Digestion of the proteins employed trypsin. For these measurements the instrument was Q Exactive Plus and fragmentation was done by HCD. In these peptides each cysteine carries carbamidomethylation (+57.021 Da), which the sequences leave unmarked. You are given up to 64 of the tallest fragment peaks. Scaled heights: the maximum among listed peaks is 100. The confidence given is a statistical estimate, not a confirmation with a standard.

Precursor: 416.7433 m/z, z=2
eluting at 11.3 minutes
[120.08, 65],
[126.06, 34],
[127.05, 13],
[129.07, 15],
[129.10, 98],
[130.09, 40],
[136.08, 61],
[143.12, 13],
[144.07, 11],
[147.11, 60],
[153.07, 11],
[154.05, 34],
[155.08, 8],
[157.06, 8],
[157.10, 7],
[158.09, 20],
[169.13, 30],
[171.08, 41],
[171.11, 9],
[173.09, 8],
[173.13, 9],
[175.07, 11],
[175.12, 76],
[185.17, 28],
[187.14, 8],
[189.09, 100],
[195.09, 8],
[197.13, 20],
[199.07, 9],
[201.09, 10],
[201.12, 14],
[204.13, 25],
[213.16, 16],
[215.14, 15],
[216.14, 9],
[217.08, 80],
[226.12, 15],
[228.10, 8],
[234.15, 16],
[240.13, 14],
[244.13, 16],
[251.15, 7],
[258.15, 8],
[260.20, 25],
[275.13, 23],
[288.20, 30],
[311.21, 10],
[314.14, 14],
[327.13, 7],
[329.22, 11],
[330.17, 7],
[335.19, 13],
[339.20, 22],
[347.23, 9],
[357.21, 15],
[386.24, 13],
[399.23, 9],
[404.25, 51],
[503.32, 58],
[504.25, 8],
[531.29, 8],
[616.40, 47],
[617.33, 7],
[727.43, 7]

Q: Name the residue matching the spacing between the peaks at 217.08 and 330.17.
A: The spacing comes out at 113.09. That corresponds to leucine or isoleucine (L/I), residue mass 113.08.

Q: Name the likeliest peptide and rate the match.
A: SEIVGSIK
ID confidence: 99%

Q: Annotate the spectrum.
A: y1-18 129.10 | y1-17 130.09 | y1 147.11 | a2 189.09 | b2-18 199.07 | b2 217.08 | int VGS-18 226.12 | int GSI-18 240.13 | int VGS 244.13 | int GSI 258.15 | y2 260.20 | y3-18 329.22 | b3 330.17 | y3 347.23 | int IVGS 357.21 | y4-18 386.24 | y4 404.25 | y5 503.32 | y6 616.40 | y7-18 727.43

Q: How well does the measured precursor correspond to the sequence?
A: A theoretical m/z of 416.7424 puts the error at +2.2 ppm.

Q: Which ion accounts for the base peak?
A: m/z 189.09 is labelled a2, which refers to the first 2 residues (SE), charge 1+, minus CO.

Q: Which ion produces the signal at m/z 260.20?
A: Peak m/z 260.20 -> y2: the last 2 residues (IK), charge 1+.